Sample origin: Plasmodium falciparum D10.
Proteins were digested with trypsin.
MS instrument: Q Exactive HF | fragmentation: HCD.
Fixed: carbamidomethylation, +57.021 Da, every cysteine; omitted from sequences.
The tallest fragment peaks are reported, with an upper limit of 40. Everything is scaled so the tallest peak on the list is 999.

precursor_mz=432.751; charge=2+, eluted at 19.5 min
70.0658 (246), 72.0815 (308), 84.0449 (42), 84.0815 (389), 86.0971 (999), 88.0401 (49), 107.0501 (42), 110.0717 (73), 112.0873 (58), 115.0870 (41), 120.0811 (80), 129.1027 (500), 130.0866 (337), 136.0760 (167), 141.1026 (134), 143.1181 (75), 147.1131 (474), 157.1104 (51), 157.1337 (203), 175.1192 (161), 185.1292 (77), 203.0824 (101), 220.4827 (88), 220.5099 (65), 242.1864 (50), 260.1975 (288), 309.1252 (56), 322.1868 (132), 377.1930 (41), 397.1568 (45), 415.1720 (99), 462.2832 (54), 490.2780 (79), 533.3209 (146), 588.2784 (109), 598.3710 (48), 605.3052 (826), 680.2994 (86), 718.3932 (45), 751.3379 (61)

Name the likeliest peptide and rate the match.
RYGLDLK - 0.95

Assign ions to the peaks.
86.0971 imm L/I
605.3052 b5
129.1027 y1-H2O
147.1131 y1
84.0815 imm K-NH3
130.0866 y1-NH3
260.1975 y2
136.0760 imm Y
588.2784 b5-NH3
490.2780 b4
112.0873 imm R-NH3
462.2832 a4
242.1864 y2-H2O
88.0401 imm D
718.3932 b6
377.1930 b3